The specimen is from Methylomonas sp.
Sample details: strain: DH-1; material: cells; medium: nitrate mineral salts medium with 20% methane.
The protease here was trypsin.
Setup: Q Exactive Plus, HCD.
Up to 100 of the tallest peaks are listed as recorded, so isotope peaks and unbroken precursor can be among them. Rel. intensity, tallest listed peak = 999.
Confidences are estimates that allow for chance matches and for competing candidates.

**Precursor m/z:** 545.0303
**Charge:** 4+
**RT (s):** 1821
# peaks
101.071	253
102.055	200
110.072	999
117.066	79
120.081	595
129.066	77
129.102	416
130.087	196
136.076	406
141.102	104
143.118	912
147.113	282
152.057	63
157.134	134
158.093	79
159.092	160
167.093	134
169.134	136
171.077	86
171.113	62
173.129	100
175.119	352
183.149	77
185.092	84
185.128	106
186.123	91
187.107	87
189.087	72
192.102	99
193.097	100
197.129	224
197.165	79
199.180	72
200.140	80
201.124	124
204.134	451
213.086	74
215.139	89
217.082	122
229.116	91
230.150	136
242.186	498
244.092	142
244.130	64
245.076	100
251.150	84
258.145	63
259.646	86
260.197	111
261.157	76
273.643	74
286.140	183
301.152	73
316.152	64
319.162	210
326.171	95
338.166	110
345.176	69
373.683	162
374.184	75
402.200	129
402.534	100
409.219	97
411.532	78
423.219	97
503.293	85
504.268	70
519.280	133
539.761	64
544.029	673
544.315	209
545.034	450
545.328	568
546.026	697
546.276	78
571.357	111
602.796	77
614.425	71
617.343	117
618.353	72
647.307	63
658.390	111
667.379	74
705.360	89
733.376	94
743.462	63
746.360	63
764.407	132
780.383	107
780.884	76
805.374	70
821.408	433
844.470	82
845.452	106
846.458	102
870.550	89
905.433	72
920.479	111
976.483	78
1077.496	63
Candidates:
#1 [Carbamidomethyl]-HLTHEAVYSHVLDVTVDGK [about even, 45%]
#2 H[Carbamidomethyl]LTHEAVYSHVLDVTVDGK [less likely, 10%]
#3 HLTH[Carbamidomethyl]EAVYSHVLDVTVDGK [less likely, 10%]
Localization is not certain.
Neutral mass: 2176.092 Da
Peak assignments under the best match: imm. H = 110.072; y2 = 204.134; parent^4 = 545.034; y1-H2O = 129.102; imm. Y = 136.076; y1 = 147.113; y3 = 319.162; imm. E = 102.055; y1-NH3 = 130.087; b6^2 = 373.683; a1 = 167.093; y5 = 519.280; b5^2 = 338.166; b13^2 = 780.383; b7^2 = 423.219; b3 = 409.219; y7 = 733.376; y2-H2O = 186.123; y2-NH3 = 187.107; b10^3 = 411.532; b13^2 iso1 = 780.884; b6^2 iso1 = 374.184; b4^2 = 273.643; y3-H2O = 301.152; int. DVT = 316.152; b6 = 746.360